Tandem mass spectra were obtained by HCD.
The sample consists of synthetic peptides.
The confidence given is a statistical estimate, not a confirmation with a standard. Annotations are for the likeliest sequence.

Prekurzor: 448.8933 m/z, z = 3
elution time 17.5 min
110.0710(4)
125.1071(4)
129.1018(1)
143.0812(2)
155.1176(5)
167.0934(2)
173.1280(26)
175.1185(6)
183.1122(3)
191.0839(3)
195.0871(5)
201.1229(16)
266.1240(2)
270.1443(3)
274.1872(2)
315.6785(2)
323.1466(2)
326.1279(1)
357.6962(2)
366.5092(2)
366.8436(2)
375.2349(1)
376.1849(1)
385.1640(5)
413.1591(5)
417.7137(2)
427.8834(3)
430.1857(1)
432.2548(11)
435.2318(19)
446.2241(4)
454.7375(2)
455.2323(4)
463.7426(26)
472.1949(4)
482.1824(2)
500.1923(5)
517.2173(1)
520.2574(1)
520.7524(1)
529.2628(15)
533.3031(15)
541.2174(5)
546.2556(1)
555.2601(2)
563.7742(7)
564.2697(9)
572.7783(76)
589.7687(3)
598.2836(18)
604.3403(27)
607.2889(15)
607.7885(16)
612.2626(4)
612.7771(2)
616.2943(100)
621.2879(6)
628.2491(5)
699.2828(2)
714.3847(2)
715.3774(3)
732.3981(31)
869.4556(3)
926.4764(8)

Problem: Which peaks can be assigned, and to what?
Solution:
y1 +R 175.1185
y2 +V 274.1872
y3 +T 375.2349
y4 +G 432.2548
y5 +T 533.3031
y6 +A 604.3403
y7 +Q 732.3981
y8 +H 869.4556
y8²⁺ 435.2318
y9 +G 926.4764
y9²⁺ 463.7426
y10²⁺ +M 529.2628
y11²⁺ +S 572.7783
y12²⁺ +S 616.2943
b2 +LS 201.1229
y7-H2O 714.3847
y7-NH3 715.3774
y7-H2O²⁺ 357.6962
y9-H2O²⁺ 454.7375
y9-NH3²⁺ 455.2323
y10-H2O²⁺ 520.2574
y10-NH3²⁺ 520.7524
y11-H2O²⁺ 563.7742
y11-NH3²⁺ 564.2697
y12-H2O²⁺ 607.2889
b2-H2O 183.1122
b3-H2O 270.1443
a2 173.1280
int GH-CO 167.0934
int GH 195.0871
int HQ 266.1240
int GHQ 323.1466
int MGH 326.1279
int SMGH 413.1591
imm(H) 110.0710
y12-H2O²⁺ isotope 607.7885

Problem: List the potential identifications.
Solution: {"LSSMGHQATGTVR": "99%"}

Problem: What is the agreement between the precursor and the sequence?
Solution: The theoretical value, m/z 448.8945, yields a relative error of -2.6 ppm.